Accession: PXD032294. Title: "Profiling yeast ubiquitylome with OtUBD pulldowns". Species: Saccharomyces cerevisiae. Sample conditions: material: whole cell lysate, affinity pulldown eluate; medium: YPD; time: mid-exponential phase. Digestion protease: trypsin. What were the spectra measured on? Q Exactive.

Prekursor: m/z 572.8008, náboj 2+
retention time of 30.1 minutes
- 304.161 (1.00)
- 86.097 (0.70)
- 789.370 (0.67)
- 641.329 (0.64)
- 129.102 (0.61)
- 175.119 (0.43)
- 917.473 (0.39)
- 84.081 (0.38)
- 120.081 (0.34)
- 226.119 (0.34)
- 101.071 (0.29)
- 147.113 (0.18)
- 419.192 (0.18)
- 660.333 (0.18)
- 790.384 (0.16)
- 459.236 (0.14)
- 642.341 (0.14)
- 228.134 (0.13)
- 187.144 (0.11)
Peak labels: 84.081 immonium K-NH3, 86.097 immonium L/I, 101.071 immonium Q, 175.119 y1, 228.134 b2, 304.161 y2, 419.192 y3, 459.236 y7++, 660.333 y5, 789.370 y6, 917.473 y7
Plausible peptides:
#1 INKEQIDER - high
Mods: none
Chemical formula: C47H81N15O18
Calculated monoisotopic mass: 1143.5884 Da
Error: -1.2 ppm
Matched intensity: 64%
Protein: rRNA processing protein RCL1 (RCL1, Q08096)
Protein positions: 313-321
Taxon: Saccharomyces cerevisiae
Order not shown by the fragments: I1-N2, Q5-I6